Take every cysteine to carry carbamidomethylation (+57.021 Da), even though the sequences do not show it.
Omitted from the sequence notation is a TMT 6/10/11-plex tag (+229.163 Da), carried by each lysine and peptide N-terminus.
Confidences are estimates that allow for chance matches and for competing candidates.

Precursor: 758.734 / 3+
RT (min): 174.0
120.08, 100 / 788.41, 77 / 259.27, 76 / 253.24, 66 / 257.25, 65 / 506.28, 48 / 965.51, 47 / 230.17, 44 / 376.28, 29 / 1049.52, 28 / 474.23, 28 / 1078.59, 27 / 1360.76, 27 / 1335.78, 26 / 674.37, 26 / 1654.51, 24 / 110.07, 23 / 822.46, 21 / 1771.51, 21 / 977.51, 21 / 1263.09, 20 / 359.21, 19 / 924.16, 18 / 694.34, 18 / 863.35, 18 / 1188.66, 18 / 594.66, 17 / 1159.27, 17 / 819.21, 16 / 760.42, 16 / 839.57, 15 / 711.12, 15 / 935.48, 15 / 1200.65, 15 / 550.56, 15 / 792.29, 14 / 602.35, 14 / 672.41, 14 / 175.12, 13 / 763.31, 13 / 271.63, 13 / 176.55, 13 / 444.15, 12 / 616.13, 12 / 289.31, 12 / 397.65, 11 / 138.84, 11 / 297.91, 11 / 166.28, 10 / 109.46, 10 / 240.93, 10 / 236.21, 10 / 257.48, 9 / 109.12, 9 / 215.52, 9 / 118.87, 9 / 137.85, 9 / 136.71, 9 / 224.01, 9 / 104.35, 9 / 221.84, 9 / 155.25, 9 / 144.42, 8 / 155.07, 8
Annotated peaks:
175.12 → y1
474.23 → y4
965.51 → y8
1078.59 → y9
359.21 → b1
506.28 → b2
674.37 → b4
788.41 → b5
935.48 → b6
1049.52 → b7
110.07 → imm H
120.08 → imm F
230.17 → whole tag
Ranked matches: {"EFPANFNFIILQHSPDR": 0.99}
Modified residues: only the fixed ones | Molecular formula: C103[13C]4H157N26[15N]O28 | Explained intensity: 36% | Cleavages seen: 10 of 16 | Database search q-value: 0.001 | From protein: Cilia- and flagella-associated protein 46 (MGAL_10B045638, A0A8B6CHP5) | Residues: 2349-2365 | Observed mass: 2273.180 Da

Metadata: Biological source: Mytilus galloprovincialis. The sample: run type: fraction series; material: gills; mixed conditions: control, solvent control (acetone) and TDCPP 10 µg/L at 7 and 28 days; extract: high pH reversed-phase peptide fraction; fraction: fraction 7. Peptides were produced with trypsin as the protease. Instrument of acquisition: LTQ Orbitrap Elite.